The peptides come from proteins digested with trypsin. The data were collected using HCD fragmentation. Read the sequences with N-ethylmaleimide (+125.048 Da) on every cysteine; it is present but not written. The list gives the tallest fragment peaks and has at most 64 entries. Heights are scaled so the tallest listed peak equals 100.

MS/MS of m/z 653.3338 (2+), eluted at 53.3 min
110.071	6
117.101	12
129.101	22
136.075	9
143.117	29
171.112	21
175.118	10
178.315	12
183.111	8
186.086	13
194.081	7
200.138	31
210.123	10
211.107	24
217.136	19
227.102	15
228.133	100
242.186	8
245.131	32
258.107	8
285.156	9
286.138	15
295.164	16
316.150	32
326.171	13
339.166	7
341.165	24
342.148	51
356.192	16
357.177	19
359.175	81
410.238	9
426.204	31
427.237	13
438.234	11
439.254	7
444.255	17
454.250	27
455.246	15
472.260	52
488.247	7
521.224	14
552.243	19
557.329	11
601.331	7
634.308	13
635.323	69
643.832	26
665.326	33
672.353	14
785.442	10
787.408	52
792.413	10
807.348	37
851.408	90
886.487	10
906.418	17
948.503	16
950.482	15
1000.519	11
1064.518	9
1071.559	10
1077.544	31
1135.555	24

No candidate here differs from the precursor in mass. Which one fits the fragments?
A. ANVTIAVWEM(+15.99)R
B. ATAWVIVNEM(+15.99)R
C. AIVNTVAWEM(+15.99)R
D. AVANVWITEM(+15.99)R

Best fit: D
Matched b and y ions: 3 for A, 1 for B, 1 for C and 10 for D.

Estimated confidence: near certain
Labelled peaks:
ion	m/z
y6	851.41
y6-CH4SO	787.41
y5	665.33
y6++	426.20
a2	143.12
y9	1135.56
b2	171.11
y4	552.24
b4	356.19
y7	950.48
b5-NH3	438.23
y8-CH4SO	1000.52
y1	175.12
y9-CH4SO	1071.56
internal VAN	285.16
y8	1064.52
y4-CH4SO	488.25
y5-CH4SO	601.33
b4-NH3	339.17